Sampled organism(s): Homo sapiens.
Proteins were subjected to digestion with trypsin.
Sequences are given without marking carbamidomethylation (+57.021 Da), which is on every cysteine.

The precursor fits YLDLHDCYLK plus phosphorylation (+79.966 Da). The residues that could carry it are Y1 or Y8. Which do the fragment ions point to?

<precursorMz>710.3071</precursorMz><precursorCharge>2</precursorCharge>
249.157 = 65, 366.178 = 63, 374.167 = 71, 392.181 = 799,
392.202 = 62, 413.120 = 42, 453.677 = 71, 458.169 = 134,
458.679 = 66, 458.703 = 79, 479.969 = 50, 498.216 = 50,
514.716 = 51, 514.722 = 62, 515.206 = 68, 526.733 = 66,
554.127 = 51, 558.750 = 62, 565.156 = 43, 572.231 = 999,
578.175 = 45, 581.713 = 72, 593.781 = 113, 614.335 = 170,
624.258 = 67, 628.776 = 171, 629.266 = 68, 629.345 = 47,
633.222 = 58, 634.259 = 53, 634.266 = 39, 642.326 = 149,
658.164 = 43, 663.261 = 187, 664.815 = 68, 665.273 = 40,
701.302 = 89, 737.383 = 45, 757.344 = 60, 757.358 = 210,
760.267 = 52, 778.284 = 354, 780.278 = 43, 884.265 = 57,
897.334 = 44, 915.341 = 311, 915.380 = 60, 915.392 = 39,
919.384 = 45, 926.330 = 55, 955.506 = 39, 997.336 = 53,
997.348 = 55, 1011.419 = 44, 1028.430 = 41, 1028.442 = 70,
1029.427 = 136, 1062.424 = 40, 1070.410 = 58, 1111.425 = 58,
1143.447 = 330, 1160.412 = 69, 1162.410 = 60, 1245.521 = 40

Looking at b3 at 392.181, y8^2 at 572.231 and y5 at 778.284, the match is with Y8, not with Y1. YLDLHDCY[Phospho]LK, with Y8 as the site.

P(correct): 99%
Labelled peaks: 249.157 is a2; 366.178 is int. DLH; 374.167 is b3-18; 392.181 is b3; 458.169 is y6^2; 514.716 is y7^2; 572.231 is y8^2; 628.776 is y9^2; 642.326 is b5; 663.261 is y4; 701.302 is parent-18^2; 757.358 is b6; 760.267 is y5-18; 778.284 is y5; 897.334 is y6-18; 915.341 is y6; 1028.430 is y7; 1143.447 is y8; 1160.412 is b8